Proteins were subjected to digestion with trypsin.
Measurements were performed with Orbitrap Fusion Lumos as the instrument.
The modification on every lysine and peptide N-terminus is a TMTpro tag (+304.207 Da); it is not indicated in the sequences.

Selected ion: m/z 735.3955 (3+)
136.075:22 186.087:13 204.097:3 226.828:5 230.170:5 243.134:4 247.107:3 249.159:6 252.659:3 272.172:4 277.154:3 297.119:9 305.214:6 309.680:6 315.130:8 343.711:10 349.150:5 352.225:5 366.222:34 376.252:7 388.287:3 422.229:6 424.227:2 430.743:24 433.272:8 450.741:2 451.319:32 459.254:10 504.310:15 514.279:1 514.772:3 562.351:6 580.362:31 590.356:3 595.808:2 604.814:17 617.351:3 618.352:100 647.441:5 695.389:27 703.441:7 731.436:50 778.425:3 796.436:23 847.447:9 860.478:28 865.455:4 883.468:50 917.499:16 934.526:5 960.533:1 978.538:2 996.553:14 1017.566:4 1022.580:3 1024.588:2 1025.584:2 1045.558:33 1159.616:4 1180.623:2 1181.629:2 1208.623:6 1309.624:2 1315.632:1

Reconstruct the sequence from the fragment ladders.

The precursor sits at m/z 735.3955 with charge 3+, so the neutral mass is 2203.165 Da.

y series, reading in from the C-terminus, initial value water plus a proton (19.018):
y1 451.319: +432.301 = K(+304.21)
y2 580.362: +129.043 = E
y3 695.389: +115.027 = D
y4 796.436: +101.047 = T
y5 883.468: +87.032 = S
y6 996.553: +113.085 = L/I
y7 1159.616: +163.063 = Y
Remainder from the last y ion to MH+: 1044.56 = a stretch that the mass alone does not identify

Take a proton (1.007) as the start and read the b series from the N-terminus:
b1 376.252: +375.245 = A with the terminal +304.21
b2 433.272: +57.020 = G
b3 504.310: +71.038 = A
b4 618.352: +114.042 = N
b5 731.436: +113.084 = L/I
b6 860.478: +129.042 = E
b7 917.499: +57.021 = G
b8 1045.558: +128.059 = Q
b9 1208.623: +163.065 = Y

It matches AGANIEGQYLSTDEK, which is 2203.162 Da by calculation. Note that the steps do not separate L from I.

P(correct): 99%
What each peak is: 618.352 b4, 883.468 y5, 731.436 b5, 1045.558 b8, 451.319 y1, 580.362 y2, 860.478 b6, 695.389 y3, 796.436 y4, 136.075 Imm-Y, 917.499 b7, 504.310 b3, 996.553 y6, 186.087 int. AN, 297.119 int. EGQ-18, 433.272 b2, 315.130 int. EGQ, 376.252 b1, 703.441 a5, 562.351 y2-18, 249.159 int. YL-28, 305.214 cleaved tag, 1208.623 b9, 349.150 int. GQY, 1017.566 a8, 865.455 y5-18, 1159.616 y7, 243.134 int. IE, 590.356 a4, 778.425 y4-18, 277.154 int. YL, 978.538 y6-18, 1181.629 a9 13C, 1180.623 a9